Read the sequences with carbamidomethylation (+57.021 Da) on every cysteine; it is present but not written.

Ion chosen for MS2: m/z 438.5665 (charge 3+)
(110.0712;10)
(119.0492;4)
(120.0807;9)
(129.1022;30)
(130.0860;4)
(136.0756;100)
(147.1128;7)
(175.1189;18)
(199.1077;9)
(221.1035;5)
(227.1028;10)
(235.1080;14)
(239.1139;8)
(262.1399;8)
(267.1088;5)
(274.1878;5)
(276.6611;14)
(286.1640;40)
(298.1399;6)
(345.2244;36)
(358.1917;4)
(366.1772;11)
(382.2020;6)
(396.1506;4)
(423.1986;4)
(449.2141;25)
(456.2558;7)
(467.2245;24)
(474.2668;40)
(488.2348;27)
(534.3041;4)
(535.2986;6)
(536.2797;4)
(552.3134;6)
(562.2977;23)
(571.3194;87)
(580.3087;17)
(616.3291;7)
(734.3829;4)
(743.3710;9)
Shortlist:
1. VEHTIYPEAVR (0.99)
Mods: none; Theoretical neutral mass: 1312.6776 Da; Backbone bonds with an ion: 8 of 10; Taxon: Dehalobacter restrictus; Precursor neutral mass: 1312.678 Da
Matched peaks: 110.0712 [H immonium]; 136.0756 [Y immonium]; 175.1189 [y1]; 199.1077 [int PE-CO]; 221.1035 [int HT-H2O]; 227.1028 [int PE]; 239.1139 [int HT]; 267.1088 [int EH]; 274.1878 [y2]; 286.1640 [y5++]; 298.1399 [int PEA]; 345.2244 [y3]; 366.1772 [b3]; 449.2141 [b4-H2O]; 456.2558 [y4-H2O]; 467.2245 [b4]; 474.2668 [y4]; 552.3134 [a5]; 562.2977 [b5-H2O]; 571.3194 [y5]; 580.3087 [b5]; 734.3829 [y6]; 743.3710 [b6]

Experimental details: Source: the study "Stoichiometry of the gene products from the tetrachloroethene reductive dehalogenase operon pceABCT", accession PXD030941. The sample was sourced from Dehalobacter restrictus. Digestion of the proteins employed trypsin. These are HCD spectra acquired on Orbitrap Exploris 480.